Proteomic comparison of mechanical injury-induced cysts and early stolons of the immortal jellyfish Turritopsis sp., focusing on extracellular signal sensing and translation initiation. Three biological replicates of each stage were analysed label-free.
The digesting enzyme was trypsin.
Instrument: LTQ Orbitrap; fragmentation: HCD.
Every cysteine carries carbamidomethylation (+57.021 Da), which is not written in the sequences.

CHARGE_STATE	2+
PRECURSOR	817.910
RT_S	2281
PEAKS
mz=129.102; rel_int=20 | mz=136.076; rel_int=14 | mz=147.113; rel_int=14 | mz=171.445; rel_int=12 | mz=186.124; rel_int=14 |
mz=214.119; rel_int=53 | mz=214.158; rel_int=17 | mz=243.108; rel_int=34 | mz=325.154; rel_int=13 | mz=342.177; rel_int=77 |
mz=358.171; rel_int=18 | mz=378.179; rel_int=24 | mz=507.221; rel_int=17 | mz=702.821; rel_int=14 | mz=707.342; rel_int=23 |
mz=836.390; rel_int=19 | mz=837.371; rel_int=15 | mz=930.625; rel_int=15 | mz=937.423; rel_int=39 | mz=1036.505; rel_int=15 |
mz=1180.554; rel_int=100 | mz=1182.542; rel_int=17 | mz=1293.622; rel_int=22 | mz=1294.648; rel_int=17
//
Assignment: VNQIGSVTESIEACK
Match confidence: 99%
Lower-ranked matches: none
Intensity explained: 78%
Assigned peaks: y1-H2O at 129.10, y1 at 147.11, a2 at 186.12, b2 at 214.12, NQ internal at 243.11, b3-NH3 at 325.15, b3 at 342.18, y3 at 378.18, y4 at 507.22, y6 at 707.34, y7 at 836.39, y8 at 937.42, y9 at 1036.51, y11 at 1180.55, y12 at 1293.62